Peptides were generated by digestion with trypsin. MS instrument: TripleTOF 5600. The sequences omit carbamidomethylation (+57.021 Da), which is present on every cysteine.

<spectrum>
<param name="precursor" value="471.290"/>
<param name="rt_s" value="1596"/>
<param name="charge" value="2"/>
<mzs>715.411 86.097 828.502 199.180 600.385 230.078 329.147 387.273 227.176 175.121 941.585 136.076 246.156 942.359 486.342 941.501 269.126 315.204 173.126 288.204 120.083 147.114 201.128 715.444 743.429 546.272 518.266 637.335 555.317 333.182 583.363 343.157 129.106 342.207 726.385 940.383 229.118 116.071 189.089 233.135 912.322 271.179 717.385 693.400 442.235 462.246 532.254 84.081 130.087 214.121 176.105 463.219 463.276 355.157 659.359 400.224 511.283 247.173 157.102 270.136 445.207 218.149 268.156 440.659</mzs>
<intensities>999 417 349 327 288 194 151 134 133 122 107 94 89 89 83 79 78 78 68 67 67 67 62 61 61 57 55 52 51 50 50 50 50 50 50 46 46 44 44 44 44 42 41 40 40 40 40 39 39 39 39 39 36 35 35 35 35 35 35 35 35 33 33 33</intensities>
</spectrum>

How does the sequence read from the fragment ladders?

The precursor's neutral mass is 940.565 Da, given m/z 471.290 and charge 2+.

y series, C-terminal residue first, counted from water plus a proton (19.018):
y1 175.121: +156.103 = R
y2 288.204: +113.083 = L/I
y3 387.273: +99.069 = V
y4 486.342: +99.069 = V
y5 600.385: +114.043 = N
y6 715.411: +115.026 = D
y7 828.502: +113.091 = L/I
From the last y ion to the intact peptide (MH+): 113.07 = L/I

In the b series, reading runs from the N-terminus and begins at a proton (1.007):
b2 227.176: +226.169 = tentatively L/I + L/I
b3 342.207: +115.031 = D
b5 555.317: +213.110 = a gap that may be G + R, or N + V (this step gives no order)
From the end of the b ladder to the whole peptide (MH+, less water): 368.25 = a stretch that the mass alone does not identify

Result: IIDNVVLR, 940.571 Da (calculated). These steps cannot tell L from I.

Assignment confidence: firm, 99%
Fragment ions: 715.411 (y(6)), 86.097 (immonium L/I), 828.502 (y(7)), 199.180 (a(2)), 600.385 (y(5)), 230.078 (internal-DN), 329.147 (internal-DNV), 387.273 (y(3)), 227.176 (b(2)), 175.121 (y(1)), 941.585 (precursor), 486.342 (y(4)), 288.204 (y(2)), 555.317 (b(5)), 583.363 (y(5)-NH3), 342.207 (b(3)), 229.118 (internal-ID), 271.179 (y(2)-NH3), 442.235 (internal-IDNV), 214.121 (internal-NV)